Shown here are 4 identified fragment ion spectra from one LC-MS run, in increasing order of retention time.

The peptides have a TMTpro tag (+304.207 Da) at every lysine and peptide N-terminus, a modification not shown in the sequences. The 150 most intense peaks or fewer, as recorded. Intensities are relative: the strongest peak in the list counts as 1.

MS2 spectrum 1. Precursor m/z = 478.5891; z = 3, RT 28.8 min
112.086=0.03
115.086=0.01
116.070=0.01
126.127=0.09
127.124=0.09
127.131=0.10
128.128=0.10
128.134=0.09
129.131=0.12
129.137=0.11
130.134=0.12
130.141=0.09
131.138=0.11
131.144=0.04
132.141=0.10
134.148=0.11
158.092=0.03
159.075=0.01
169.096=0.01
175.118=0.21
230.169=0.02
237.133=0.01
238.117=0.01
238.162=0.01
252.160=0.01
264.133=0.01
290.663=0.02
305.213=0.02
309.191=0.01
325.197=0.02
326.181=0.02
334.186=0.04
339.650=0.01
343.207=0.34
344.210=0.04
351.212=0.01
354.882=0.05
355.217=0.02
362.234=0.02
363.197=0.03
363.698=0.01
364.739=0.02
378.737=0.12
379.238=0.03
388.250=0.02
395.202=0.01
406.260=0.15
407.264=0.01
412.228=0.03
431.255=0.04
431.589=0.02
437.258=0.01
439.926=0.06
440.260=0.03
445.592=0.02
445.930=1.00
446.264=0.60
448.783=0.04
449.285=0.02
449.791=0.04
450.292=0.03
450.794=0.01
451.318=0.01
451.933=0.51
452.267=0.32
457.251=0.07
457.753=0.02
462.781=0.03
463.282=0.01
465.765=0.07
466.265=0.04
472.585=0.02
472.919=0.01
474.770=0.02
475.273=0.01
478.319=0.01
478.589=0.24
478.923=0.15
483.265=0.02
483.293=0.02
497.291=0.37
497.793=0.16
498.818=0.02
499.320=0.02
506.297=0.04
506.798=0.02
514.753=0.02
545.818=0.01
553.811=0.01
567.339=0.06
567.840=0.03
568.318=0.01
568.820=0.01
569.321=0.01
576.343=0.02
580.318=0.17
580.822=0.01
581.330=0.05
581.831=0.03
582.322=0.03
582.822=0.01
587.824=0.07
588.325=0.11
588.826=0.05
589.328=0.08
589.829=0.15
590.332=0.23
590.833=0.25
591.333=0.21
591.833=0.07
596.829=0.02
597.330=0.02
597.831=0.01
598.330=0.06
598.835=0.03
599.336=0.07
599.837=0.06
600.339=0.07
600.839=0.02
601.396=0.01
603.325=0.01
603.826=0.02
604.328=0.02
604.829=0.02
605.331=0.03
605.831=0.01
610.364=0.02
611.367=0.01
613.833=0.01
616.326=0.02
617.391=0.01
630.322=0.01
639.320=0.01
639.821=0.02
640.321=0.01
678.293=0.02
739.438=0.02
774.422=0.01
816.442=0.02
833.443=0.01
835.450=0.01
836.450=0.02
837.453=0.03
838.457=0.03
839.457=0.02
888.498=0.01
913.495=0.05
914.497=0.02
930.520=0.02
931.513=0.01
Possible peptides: {"TPPRPAS(ph)PAR": "99%"}
Annotated peaks: y1 at 175.118, y3 at 343.207, y6 at 678.293, y6^2 at 339.650, y9^2 at 514.753, b1 at 406.260, b4^2 at 378.737, b6^2 at 462.781, b9^2 at 630.322, y1-NH3 at 158.092, y3-H2O at 325.197, y3-NH3 at 326.181, y4-H3PO4 at 412.228, y5-H3PO4 at 483.265, y6-H3PO4 at 580.318, y6-H3PO4^2 at 290.663, y9-H3PO4 at 930.520, y9-H3PO4^2 at 465.765, b4-NH3 at 739.438, b7-H3PO4^2 at 497.291, b8-H3PO4^2 at 545.818, b9-H3PO4^2 at 581.330, prec-H3PO4^3 at 445.930, prec-H2O^3 at 472.585, prec^3 at 478.589, int PA at 169.096, int PPR at 351.212, Imm-R-NH3 at 112.086, tag ion at 305.213, reporter at 126.127, reporter at 127.124, reporter at 127.131, reporter at 128.128, reporter at 128.134, reporter at 129.131, reporter at 129.137, reporter at 130.134, reporter at 130.141, reporter at 131.138, reporter at 131.144, reporter at 132.141, reporter at 134.148, y3 isotope at 344.210, b4^2 isotope at 379.238, b1 isotope at 407.264, prec-H3PO4^3 isotope at 446.264, b6^2 isotope at 463.282, y9-H3PO4^2 isotope at 466.265, prec-H2O^3 isotope at 472.919, prec^3 isotope at 478.923, b7-H3PO4^2 isotope at 497.793, b9-H3PO4^2 isotope at 581.831

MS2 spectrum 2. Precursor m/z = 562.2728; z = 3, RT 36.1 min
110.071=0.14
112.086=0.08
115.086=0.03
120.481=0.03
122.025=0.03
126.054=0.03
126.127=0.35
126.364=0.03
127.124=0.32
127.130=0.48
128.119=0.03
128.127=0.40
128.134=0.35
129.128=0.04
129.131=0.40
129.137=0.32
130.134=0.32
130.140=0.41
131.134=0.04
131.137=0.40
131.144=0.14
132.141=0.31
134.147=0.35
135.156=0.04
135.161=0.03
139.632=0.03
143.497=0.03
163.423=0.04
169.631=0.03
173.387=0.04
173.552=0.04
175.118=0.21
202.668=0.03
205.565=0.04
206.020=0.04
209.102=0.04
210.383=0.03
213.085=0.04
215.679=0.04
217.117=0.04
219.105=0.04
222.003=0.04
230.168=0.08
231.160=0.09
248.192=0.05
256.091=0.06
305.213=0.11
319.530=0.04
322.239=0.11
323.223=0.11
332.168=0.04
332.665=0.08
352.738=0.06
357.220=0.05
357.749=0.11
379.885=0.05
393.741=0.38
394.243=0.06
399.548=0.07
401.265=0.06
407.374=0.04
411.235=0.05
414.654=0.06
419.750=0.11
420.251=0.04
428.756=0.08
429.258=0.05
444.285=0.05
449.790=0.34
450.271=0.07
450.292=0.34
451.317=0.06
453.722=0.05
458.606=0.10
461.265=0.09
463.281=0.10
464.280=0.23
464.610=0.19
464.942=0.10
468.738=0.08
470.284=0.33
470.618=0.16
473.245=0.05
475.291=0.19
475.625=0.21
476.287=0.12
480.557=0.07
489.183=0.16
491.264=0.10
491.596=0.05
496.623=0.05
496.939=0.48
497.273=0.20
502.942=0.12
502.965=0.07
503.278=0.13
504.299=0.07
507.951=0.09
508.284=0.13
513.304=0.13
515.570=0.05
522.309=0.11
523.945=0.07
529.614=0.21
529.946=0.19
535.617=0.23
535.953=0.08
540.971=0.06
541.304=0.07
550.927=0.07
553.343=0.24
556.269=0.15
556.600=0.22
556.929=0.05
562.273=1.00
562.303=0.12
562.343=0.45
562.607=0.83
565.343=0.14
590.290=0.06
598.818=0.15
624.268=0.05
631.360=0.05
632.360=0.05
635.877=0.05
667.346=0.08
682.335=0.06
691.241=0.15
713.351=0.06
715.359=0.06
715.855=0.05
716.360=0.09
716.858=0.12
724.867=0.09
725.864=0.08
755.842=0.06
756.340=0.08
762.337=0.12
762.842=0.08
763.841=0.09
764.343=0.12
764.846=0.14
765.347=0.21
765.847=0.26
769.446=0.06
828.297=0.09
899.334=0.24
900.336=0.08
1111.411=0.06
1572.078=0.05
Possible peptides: {"RLPDAHSDY(ph)AR": "99%"}
Annotated peaks: y1 at 175.118, y3 at 489.183, y5 at 691.241, y6 at 828.297, y6^2 at 414.654, y7 at 899.334, y9 at 1111.411, b1^2 at 231.160, b4^2 at 393.741, b7^2 at 541.304, b8^2 at 598.818, b10^2 at 755.842, b4-NH3 at 769.446, prec-H3PO4^3 at 529.614, prec-H2O^3 at 556.269, prec-NH3^3 at 556.600, prec^3 at 562.273, Imm-H at 110.071, Imm-R-NH3 at 112.086, tag ion at 305.213, reporter at 126.127, reporter at 127.124, reporter at 127.130, reporter at 128.127, reporter at 128.134, reporter at 129.128, reporter at 129.131, reporter at 129.137, reporter at 130.134, reporter at 130.140, reporter at 131.134, reporter at 131.137, reporter at 131.144, reporter at 132.141, reporter at 134.147, reporter at 135.156, reporter at 135.161, b4^2 isotope at 394.243, prec-H3PO4^3 isotope at 529.946, prec-NH3^3 isotope at 556.929, prec^3 isotope at 562.607, b10^2 isotope at 756.340, y7 isotope at 900.336

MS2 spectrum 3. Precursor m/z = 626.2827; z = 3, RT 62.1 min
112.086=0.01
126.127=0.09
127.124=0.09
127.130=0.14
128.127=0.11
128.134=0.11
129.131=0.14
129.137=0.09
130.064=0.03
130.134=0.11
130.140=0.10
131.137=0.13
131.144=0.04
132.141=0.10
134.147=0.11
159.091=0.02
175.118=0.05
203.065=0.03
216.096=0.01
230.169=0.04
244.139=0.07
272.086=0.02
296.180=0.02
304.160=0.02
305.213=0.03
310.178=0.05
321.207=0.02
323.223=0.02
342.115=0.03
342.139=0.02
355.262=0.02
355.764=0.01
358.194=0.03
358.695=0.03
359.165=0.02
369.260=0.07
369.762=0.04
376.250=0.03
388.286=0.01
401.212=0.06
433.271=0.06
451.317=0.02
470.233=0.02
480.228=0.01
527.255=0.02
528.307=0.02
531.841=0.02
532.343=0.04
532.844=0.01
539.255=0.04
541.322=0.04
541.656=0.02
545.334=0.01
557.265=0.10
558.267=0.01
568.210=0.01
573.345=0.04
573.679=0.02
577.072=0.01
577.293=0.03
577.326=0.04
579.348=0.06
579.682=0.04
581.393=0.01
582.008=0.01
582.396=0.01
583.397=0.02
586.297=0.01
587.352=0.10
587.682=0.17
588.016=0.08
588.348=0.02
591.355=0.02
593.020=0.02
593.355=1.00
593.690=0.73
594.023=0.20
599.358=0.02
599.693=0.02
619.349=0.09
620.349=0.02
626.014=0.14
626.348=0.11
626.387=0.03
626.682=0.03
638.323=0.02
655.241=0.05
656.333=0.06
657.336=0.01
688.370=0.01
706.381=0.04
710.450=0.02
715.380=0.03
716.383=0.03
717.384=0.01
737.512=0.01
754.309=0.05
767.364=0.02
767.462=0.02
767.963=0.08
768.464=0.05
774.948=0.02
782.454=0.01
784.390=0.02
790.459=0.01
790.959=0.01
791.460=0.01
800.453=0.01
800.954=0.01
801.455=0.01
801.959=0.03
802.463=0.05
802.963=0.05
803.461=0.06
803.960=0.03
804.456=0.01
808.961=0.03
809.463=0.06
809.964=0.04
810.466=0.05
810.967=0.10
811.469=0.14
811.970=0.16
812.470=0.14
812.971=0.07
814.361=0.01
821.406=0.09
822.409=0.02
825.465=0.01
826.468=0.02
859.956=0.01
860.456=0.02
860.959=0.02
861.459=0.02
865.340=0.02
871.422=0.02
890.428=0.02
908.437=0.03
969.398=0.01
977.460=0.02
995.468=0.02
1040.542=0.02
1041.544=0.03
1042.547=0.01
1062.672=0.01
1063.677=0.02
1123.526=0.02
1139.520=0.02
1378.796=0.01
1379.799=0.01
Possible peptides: {"AGWSDSSQVSS(ph)PER": "98%"}
Annotated peaks: y1 at 175.118, y2 at 304.160, y3 at 401.212, y4 at 568.210, y5 at 655.241, y6 at 754.309, y8 at 969.398, b1 at 376.250, b2 at 433.271, b3 at 619.349, b4 at 706.381, b5 at 821.406, b6 at 908.437, b7 at 995.468, b8 at 1123.526, y4-H3PO4 at 470.233, y5-H3PO4 at 557.265, y6-H3PO4 at 656.333, y7-H3PO4 at 784.390, y7-NH3 at 865.340, y8-H3PO4 at 871.422, b4-H2O at 688.370, b6-H2O at 890.428, b7-H2O at 977.460, a3 at 591.355, Imm-R-NH3 at 112.086, Imm-W at 159.091, tag ion at 305.213, reporter at 126.127, reporter at 127.124, reporter at 127.130, reporter at 128.127, reporter at 128.134, reporter at 129.131, reporter at 129.137, reporter at 130.134, reporter at 130.140, reporter at 131.137, reporter at 131.144, reporter at 132.141, reporter at 134.147, y5-H3PO4 isotope at 558.267, b3 isotope at 620.349, y6-H3PO4 isotope at 657.336, b5 isotope at 822.409

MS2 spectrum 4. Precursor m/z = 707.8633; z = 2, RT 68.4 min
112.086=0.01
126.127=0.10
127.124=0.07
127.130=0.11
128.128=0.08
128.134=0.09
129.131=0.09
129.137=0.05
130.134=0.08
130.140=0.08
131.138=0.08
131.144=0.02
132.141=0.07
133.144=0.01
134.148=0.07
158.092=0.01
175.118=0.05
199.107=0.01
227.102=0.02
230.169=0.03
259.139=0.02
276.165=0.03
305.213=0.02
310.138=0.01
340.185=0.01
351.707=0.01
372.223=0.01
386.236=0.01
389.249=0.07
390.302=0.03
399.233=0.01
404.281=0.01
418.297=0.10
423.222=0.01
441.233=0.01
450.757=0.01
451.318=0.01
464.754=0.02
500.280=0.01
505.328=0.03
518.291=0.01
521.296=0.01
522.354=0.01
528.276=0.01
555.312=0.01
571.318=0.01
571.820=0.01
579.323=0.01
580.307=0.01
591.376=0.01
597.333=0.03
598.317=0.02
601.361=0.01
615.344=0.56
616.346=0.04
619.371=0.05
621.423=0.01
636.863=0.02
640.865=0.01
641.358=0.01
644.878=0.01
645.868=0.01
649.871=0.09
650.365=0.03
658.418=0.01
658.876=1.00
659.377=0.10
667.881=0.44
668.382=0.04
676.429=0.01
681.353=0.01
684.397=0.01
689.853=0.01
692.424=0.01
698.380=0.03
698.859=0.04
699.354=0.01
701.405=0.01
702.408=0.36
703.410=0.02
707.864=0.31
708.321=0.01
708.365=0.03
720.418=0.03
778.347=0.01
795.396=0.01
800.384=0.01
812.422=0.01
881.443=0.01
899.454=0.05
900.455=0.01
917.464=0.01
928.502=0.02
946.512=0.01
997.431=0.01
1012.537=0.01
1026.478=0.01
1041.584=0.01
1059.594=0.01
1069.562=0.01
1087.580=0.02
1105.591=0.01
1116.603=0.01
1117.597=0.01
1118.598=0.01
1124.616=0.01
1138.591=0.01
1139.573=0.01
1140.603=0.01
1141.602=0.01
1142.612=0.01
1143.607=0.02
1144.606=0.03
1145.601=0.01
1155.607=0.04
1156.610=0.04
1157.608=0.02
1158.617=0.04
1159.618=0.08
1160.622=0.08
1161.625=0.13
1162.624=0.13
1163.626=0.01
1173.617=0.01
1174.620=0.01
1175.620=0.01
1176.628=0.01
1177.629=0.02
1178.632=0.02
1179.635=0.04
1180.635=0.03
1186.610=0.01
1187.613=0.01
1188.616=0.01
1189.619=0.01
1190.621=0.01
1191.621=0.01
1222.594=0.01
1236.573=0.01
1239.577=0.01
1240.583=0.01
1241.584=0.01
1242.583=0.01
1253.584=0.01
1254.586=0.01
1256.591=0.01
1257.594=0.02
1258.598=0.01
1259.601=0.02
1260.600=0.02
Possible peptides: {"ISNT(ph)PELTR": "99%"}
Annotated peaks: y1 at 175.118, y2 at 276.165, y3 at 389.249, y4 at 518.291, y5 at 615.344, y8 at 997.431, b1 at 418.297, b2 at 505.328, b3 at 619.371, b4 at 800.384, b6 at 1026.478, y1-NH3 at 158.092, y2-NH3 at 259.139, y3-NH3 at 372.223, y4-H2O at 500.280, y5-H2O at 597.333, y5-NH3 at 598.317, y6-H3PO4 at 698.380, y6-H2O at 778.347, y7-H3PO4 at 812.422, y8-H3PO4 at 899.454, b3-H2O at 601.361, b4-H3PO4 at 702.408, b6-H3PO4 at 928.502, b7-H3PO4 at 1041.584, b8-H2O at 1222.594, a1 at 390.302, a3 at 591.376, prec-H3PO4^2 at 658.876, prec-H2O^2 at 698.859, prec^2 at 707.864, int PE-CO at 199.107, int PE at 227.102, int PEL at 340.185, int PELT at 441.233, Imm-R-NH3 at 112.086, tag ion at 305.213, reporter at 126.127, reporter at 127.124, reporter at 127.130, reporter at 128.128, reporter at 128.134, reporter at 129.131, reporter at 129.137, reporter at 130.134, reporter at 130.140, reporter at 131.138, reporter at 131.144, reporter at 132.141, reporter at 133.144, reporter at 134.148, y5 isotope at 616.346, prec-H3PO4^2 isotope at 659.377, b4-H3PO4 isotope at 703.410, prec^2 isotope at 708.365, y8-H3PO4 isotope at 900.455

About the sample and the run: Phosphoproteomics runs (pSer/pThr/pTyr) of TMT-labelled multiplexed samples, acquired in several TMT batches, each fractionated before LC-MS. Recorded for this sample: fraction: 5. Digest: trypsin. Fragmentation | HCD.